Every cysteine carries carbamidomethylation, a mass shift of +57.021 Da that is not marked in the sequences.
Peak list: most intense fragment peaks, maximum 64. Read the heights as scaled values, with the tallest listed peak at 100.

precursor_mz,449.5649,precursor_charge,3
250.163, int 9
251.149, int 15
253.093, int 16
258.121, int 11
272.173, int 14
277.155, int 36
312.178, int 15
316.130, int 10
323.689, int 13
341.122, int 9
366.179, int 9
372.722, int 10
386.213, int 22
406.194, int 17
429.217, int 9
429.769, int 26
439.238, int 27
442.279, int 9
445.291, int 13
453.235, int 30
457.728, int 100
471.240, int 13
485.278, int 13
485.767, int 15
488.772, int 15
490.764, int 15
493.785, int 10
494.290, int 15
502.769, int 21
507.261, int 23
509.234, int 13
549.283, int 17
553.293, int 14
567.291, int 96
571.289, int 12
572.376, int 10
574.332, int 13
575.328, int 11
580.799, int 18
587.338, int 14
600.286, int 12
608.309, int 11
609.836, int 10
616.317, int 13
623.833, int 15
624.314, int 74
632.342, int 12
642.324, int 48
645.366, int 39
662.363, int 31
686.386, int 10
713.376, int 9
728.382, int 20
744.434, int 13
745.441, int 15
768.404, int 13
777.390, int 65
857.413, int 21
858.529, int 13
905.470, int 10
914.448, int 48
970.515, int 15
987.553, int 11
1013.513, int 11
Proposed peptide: VSFVHDLYNPR
Confidence: 0.99
Mods: none; Formula: C62H91N17O17; Monoisotopic mass: 1345.6779 Da; Matched intensity: 33%; Cleavages seen: 9 of 10; Cleavage: one end was not made by the enzyme
Assignments:
  272.173 y2
  366.179 int HDL
  386.213 y3
  457.728 y7(2+)
  507.261 y8(2+)
  549.283 y4
  580.799 y9(2+)
  624.314 y10(2+)
  662.363 y5
  777.390 y6
  914.448 y7
  1013.513 y8

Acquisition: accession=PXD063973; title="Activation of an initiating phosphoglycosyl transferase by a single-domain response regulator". Sample source (organism): Myxococcus xanthus DK 1622. The study asks how the phosphorylated single-domain response regulator EpsW activates exopolysaccharide biosynthesis in Myxococcus xanthus. It compares whole-cell proteomes of an epsW deletion mutant and wild type, and uses MiniTurbo proximity labelling (mTurbo-EpsW versus an sfGFP-mTurbo control) in wild type, difE and difD difG mutant backgrounds to find EpsW interaction partners. Experimental condition: strain: DK1622 background; material: cells. The protease here was trypsin. Instrument: Orbitrap Exploris 480 (fragmentation by HCD).